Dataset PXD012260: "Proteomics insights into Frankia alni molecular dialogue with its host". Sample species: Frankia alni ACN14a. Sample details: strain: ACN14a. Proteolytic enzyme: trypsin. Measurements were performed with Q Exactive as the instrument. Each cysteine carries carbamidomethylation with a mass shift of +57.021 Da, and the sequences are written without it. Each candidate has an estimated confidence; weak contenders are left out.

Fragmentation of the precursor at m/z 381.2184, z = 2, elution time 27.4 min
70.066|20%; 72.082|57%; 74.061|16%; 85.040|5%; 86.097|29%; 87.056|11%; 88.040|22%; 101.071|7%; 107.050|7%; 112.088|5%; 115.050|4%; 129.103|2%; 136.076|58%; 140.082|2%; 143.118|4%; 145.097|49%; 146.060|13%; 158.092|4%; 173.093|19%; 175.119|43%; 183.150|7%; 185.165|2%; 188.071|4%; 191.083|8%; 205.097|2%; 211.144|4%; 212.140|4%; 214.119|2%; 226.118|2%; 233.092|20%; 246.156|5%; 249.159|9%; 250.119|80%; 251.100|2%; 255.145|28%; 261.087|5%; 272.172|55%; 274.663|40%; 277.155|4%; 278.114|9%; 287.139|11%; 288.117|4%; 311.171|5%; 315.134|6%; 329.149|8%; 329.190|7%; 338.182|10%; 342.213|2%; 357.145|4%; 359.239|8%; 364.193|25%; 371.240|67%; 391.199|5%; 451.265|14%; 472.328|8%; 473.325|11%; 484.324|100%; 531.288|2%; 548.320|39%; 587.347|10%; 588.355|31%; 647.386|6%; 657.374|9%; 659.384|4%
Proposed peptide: GGVPLYR
Certainty: confident
PTMs: none
Error: -1.2 ppm
Bonds covered: 5 of 6
Protein: Aldehyde dehydrogenase (FRAAL1749, Q0RPX8)
Location: 390-396
Order not fixed by the main ion series: none
Marked peaks:
136.076 imm Y
72.082 imm V
175.119 y1
274.663 y4++
548.320 y4
86.097 imm L/I
70.066 imm P
451.265 y3
87.056 a2
338.182 y2
647.386 y5
311.171 b4
112.088 imm R-NH3
158.092 y1-NH3
115.050 b2
214.119 b3
531.288 y4-NH3